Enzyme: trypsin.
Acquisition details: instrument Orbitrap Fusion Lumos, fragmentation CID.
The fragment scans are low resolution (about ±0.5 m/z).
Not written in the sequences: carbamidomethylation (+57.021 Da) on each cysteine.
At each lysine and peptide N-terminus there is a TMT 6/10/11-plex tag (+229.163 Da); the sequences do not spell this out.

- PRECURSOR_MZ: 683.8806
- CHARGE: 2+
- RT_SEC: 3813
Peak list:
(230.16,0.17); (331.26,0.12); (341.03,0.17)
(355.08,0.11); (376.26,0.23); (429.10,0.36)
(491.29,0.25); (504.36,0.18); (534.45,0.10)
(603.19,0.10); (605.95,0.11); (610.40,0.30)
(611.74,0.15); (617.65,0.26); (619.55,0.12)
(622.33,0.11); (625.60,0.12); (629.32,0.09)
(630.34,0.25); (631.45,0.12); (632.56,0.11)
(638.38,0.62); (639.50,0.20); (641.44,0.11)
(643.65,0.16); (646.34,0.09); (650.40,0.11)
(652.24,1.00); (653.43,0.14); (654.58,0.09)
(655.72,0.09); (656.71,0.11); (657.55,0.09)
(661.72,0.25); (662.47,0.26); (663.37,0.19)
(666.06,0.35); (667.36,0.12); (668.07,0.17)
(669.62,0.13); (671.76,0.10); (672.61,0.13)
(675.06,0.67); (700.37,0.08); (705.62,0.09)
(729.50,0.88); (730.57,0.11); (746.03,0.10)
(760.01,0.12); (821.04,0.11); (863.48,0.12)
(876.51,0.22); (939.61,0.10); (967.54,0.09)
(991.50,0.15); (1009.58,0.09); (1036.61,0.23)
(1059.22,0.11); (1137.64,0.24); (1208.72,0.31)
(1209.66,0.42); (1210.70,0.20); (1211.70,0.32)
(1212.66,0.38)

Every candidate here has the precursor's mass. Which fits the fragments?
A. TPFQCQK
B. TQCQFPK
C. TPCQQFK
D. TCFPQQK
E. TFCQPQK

Pick D, TCFPQQK. For the b and y ions, the match counts are 7 for A, 5 for B, 5 for C, 11 for D and 8 for E.

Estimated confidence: 0.98
Ion assignments:
376.26  y1 +K
504.36  y2 +Q
729.50  y4 +PQ
876.51  y5 +F
1036.61  y6 +C
331.26  b1 +T
491.29  b2 +C
638.38  b3 +F
863.48  b5 +PQ
991.50  b6 +Q
610.40  a3
675.06  precursor-H2O 2+
639.50  b3 iso1
730.57  y4 iso1